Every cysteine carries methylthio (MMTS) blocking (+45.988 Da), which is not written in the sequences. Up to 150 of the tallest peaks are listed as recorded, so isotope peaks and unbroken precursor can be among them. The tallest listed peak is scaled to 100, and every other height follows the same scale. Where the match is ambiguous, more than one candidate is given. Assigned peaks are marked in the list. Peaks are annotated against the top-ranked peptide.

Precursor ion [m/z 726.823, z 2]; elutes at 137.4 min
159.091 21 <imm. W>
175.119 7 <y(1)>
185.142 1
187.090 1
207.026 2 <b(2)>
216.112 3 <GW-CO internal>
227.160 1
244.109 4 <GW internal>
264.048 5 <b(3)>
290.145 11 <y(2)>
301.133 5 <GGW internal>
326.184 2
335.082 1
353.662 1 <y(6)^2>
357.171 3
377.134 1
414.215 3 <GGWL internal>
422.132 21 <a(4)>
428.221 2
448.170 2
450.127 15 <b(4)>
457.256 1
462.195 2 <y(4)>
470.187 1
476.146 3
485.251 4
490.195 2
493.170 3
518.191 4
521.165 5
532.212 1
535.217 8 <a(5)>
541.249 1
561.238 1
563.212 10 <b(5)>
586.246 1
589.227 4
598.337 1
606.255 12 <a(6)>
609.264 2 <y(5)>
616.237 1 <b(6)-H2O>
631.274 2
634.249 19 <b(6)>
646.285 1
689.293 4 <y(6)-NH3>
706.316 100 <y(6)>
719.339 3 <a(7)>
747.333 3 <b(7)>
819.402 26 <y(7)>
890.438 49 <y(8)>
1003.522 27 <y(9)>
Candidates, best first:
* CGGWLAIPFGDDR	99%
Modifications: only the fixed ones; Chemical formula: C64H93N17O18S2; Explained intensity: 88%; Bond coverage: 10 of 12; Organism: Heligmosomoides polygyrus; Measured neutral mass: 1451.631 Da; Cleavage: one end was not made by the enzyme; Order not fixed by the main ion series: C1-G2, G10-D11

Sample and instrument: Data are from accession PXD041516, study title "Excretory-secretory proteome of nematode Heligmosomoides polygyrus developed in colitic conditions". Organism(s): Heligmosomoides polygyrus bakeri. Sample details: material: excretory-secretory products; time: L4 stage (6 days post infection). Digestion: trypsin. Instrument | LTQ Orbitrap Elite.